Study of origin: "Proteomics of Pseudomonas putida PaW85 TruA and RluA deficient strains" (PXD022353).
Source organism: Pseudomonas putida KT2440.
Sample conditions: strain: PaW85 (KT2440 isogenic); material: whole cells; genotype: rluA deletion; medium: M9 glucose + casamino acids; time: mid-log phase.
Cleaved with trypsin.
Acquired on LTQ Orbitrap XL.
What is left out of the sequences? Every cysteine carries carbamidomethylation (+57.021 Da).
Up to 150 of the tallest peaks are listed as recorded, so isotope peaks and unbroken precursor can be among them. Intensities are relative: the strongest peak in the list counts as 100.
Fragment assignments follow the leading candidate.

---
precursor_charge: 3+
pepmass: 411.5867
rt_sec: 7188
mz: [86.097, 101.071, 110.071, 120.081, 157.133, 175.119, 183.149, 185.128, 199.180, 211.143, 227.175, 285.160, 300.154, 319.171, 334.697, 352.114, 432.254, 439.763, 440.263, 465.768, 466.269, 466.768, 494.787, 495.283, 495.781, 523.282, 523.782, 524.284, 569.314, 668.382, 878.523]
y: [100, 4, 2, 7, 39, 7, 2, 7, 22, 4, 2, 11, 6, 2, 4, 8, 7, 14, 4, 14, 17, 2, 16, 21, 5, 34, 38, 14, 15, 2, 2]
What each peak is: y1+ (175.12), y3+ (319.17), y4+ (432.25), y5+ (569.31), y5++ (285.16), y6+ (668.38), y6++ (334.70), y8+ (878.52), y8++ (439.76), b2+ (227.18), y9-H2O++ (494.79), y9-NH3++ (495.28), a2+ (199.18), PL-CO internal (183.15), PL internal (211.14), imm. L/I (86.10), imm. Q (101.07), imm. H (110.07), y8++ isotope (440.26), y9-NH3++ isotope (495.78)
Putative peptide: LLQPLVHISGR - very high, 99%
Molecular formula: C56H97N17O14
Calculated monoisotopic mass: 1231.7401 Da
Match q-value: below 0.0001
Protein: Exodeoxyribonuclease I (sbcB, Q88N51)
Protein positions: 216-226
Taxon: Pseudomonas putida
Precursor neutral mass: 1231.738 Da
Order taken from the database: P4-L5, S9-G10